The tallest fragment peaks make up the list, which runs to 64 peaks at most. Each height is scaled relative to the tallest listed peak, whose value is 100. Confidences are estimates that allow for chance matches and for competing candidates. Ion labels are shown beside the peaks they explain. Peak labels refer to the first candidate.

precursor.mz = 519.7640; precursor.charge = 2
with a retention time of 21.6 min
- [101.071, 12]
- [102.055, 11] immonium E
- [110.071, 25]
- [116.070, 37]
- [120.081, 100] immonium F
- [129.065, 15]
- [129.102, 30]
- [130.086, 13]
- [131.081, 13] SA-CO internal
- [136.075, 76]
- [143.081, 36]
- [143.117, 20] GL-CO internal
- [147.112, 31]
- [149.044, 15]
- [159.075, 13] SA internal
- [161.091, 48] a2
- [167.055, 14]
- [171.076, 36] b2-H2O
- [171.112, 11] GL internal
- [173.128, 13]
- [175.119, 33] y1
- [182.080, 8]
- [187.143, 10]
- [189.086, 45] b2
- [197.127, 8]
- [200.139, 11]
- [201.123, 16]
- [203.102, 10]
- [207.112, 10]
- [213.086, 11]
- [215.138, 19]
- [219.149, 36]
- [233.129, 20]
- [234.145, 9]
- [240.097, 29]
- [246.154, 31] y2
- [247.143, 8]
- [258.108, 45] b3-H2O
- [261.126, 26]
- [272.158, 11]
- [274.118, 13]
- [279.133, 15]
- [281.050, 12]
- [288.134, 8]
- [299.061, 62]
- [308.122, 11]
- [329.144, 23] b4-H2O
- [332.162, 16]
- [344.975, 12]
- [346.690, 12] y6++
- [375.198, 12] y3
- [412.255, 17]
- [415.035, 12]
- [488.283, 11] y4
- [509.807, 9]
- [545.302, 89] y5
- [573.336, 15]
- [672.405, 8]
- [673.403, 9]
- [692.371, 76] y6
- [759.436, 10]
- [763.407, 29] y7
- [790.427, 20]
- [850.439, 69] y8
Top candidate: STSAFGLEAR (firm, 99%)
Modifications: none
Theoretical neutral mass: 1037.5142 Da
Bond coverage: 8 of 9
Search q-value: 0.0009
Neutral mass: 1037.513 Da
Residues whose order the peaks leave open: S1-T2

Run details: Organism of origin: Arabidopsis thaliana. Anthers at flower stages 12-15 were collected; proteins were immunoprecipitated via the FLAG or GFP tag and analysed by LC-MS/MS on an LTQ instrument. Recorded for this sample: material: anthers; time: flower stage 12-15; genotype: QQS overexpression (35S:QQS-Flag); extract: anti-FLAG immunoprecipitation. enzyme=trypsin. Data were collected with HCD fragmentation on LTQ.